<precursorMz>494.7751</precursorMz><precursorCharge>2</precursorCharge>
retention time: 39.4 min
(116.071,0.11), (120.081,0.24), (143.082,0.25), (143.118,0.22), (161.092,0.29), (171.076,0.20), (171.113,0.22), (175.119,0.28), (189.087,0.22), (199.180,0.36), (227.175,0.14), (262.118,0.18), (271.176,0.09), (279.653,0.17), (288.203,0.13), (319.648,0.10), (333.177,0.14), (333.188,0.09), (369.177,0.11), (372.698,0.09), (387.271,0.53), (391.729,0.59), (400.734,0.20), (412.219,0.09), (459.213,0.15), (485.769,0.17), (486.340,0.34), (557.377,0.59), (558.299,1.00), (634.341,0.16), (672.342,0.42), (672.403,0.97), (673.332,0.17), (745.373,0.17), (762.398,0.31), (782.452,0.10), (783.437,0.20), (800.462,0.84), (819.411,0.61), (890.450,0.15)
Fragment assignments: y1 = 175.119, y2 = 288.203, y3 = 387.271, y4 = 486.340, y5 = 557.377, y6 = 672.403, y7 = 800.462, y7++ = 400.734, b2 = 189.087, y2-NH3 = 271.176, y7-H2O = 782.452, y7-NH3 = 783.437, y7-H2O++ = 391.729, b2-H2O = 171.076, a2 = 161.092, prec-H2O++ = 485.769
Assignment: STQDAVVIR (near certain, 99%)
PTMs: none | Monoisotopic mass: 987.5349 Da | Precursor mass error: +0.7 ppm | Matched intensity: 50% | Cleavages seen: 7 of 8 | Protein: Uncharacterized protein (CHLRE_02g086600v5, A8I8N5) | Position in protein: 322-330 | Taxon: Chlamydomonas reinhardtii | Observed mass: 987.536 Da | Order not fixed by the main ion series: S1-T2
Probably co-isolated: VAFNPQGTR, charge 2, m/z 495.26; its peaks: b2 = 171.113, y3 = 333.188, y5 = 558.299, y6 = 672.342, y7 = 819.411, y8 = 890.450

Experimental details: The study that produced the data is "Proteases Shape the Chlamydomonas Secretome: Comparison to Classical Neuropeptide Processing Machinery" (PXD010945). This one is from Chlamydomonas reinhardtii. Sample conditions: material: soluble secretome of mating gametes; extract: SDS-PAGE gel slice, tryptic digest. The digestion used trypsin. The spectra were recorded on Orbitrap Fusion.